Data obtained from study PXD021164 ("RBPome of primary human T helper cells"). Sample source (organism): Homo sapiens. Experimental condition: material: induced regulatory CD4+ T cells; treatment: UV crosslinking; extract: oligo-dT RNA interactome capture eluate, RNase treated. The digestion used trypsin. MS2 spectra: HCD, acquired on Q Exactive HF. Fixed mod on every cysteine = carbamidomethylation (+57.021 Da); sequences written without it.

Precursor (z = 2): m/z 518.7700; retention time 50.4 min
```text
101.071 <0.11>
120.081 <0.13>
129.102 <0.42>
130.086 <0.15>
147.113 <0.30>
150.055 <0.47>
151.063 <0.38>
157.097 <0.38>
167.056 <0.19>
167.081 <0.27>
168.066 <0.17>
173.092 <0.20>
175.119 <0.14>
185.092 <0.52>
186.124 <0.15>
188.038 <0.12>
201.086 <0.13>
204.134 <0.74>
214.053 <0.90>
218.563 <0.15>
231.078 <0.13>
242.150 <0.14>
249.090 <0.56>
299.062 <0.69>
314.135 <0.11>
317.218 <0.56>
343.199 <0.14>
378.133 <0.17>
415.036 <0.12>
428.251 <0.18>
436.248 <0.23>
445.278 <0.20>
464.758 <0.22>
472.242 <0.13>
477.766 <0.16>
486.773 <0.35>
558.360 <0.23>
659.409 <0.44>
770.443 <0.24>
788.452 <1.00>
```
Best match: TM[+15.9949]ETLQLGK
Probability: 0.99
Other candidates: none
Molecular formula: C43H77N11O16S; Error: -1.5 ppm; Matched intensity: 58%; Cleavages seen: 7 of 8; Protein: Selenocysteine insertion sequence-binding protein 2-like (SECISBP2L, Q93073); Organism: Homo sapiens; Neutral mass: 1035.525 Da; Residues whose order the peaks leave open: T1-M2
What each peak is:
```text
101.071 <0.11> "Q immonium"
120.081 <0.13> "?"
129.102 <0.42> "y1-18"
130.086 <0.15> "y1-17"
147.113 <0.30> "y1"
150.055 <0.47> "?"
151.063 <0.38> "?"
157.097 <0.38> "?"
167.056 <0.19> "?"
167.081 <0.27> "?"
168.066 <0.17> "?"
173.092 <0.20> "?"
175.119 <0.14> "?"
185.092 <0.52> "b2-64"
186.124 <0.15> "y2-18"
188.038 <0.12> "?"
201.086 <0.13> "?"
204.134 <0.74> "y2"
214.053 <0.90> "?"
218.563 <0.15> "?"
231.078 <0.13> "b2-18"
242.150 <0.14> "internal-LQ"
249.090 <0.56> "b2"
299.062 <0.69> "?"
314.135 <0.11> "b3-64"
317.218 <0.56> "y3"
343.199 <0.14> "internal-TLQ"
378.133 <0.17> "b3"
415.036 <0.12> "?"
428.251 <0.18> "y4-17"
436.248 <0.23> "?"
445.278 <0.20> "y4"
464.758 <0.22> "?"
472.242 <0.13> "internal-ETLQ"
477.766 <0.16> "?"
486.773 <0.35> "prec-64^2+"
558.360 <0.23> "y5"
659.409 <0.44> "y6"
770.443 <0.24> "y7-18"
788.452 <1.00> "y7"
```